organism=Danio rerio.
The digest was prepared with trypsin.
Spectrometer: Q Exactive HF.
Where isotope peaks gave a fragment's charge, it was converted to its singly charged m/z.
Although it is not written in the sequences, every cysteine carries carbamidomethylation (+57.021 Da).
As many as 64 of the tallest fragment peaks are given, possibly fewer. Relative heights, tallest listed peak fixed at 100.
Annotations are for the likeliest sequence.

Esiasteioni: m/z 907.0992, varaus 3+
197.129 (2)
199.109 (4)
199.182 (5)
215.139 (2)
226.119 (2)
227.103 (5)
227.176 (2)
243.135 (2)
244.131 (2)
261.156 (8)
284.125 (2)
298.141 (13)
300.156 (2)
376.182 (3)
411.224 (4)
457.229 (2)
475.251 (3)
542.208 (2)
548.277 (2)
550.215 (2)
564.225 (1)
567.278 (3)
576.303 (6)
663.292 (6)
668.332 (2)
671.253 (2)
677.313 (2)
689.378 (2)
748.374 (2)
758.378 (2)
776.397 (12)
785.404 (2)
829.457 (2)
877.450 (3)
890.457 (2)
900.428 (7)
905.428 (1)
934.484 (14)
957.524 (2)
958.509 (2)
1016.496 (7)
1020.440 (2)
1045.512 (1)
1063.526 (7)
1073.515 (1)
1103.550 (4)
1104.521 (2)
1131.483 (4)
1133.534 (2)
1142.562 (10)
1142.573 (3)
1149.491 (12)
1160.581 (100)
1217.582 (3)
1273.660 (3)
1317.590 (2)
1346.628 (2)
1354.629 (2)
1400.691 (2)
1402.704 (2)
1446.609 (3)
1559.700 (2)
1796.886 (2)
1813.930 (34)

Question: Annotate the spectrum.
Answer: {"261.16": "y2", "376.18": "y3", "475.25": "y4", "576.30": "y5", "689.38": "y6", "877.45": "y8", "934.48": "y9", "1063.53": "y10", "1160.58": "y11", "1273.66": "y12", "1402.70": "y13", "227.18": "b2", "457.23": "b4", "677.31": "b6", "905.43": "b8", "1020.44": "b9", "1149.49": "b10", "1317.59": "b12", "1446.61": "b13", "1559.70": "b14", "244.13": "y2-NH3", "1045.51": "y10-H2O", "1142.57": "y11-H2O", "1796.89": "y17-H2O", "758.38": "b7-H2O", "1131.48": "b10-H2O", "199.18": "a2", "197.13": "int. LT-H2O", "199.11": "int. EP-CO", "215.14": "int. LT", "227.10": "int. EP", "243.14": "int. EL", "284.13": "int. PEG", "298.14": "int. EPA", "411.22": "int. PAEL"}

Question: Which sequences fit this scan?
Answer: LIDDYGVEDEPAELPEGTSLTVDNK (very high, 99%)